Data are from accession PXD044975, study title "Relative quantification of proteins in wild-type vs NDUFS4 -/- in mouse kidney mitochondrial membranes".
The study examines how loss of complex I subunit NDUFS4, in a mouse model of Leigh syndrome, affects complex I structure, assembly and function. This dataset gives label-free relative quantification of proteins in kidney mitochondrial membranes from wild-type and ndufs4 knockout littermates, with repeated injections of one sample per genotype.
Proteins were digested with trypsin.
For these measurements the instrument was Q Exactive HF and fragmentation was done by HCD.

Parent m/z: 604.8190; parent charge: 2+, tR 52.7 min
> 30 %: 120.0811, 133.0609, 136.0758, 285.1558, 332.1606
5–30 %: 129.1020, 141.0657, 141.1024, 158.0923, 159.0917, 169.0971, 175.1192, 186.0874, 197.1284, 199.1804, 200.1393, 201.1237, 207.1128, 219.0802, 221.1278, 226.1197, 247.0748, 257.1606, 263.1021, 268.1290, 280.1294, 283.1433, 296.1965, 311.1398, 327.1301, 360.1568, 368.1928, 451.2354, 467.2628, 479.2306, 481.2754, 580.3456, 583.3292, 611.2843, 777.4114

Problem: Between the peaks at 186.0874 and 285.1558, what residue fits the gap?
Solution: gap=99.0684; residue=valine (V); residue mass=99.0684

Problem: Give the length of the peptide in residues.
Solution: Residue count: 11.

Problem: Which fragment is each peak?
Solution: imm. F = 120.0811; y1 = 133.0609; imm. Y = 136.0758; PA-CO internal = 141.1024; a2 = 158.0923; PA internal = 169.0971; b2 = 186.0874; VP internal = 197.1284; TV internal = 201.1237; a3 = 257.1606; y2-NH3 = 263.1021; b3-NH3 = 268.1290; y2 = 280.1294; YF-CO internal = 283.1433; b3 = 285.1558; YF internal = 311.1398; PAY internal = 332.1606; PAYF internal = 479.2306; b5-H2O = 481.2754; b6-H2O = 580.3456; y5 = 611.2843

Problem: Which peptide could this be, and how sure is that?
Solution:
- NAVITVPAYFN 99%

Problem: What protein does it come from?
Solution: Heat shock 70 kDa protein 1-like (Hspa1l, P16627), residues 143 to 153 (other genes whose proteins hold it: 7).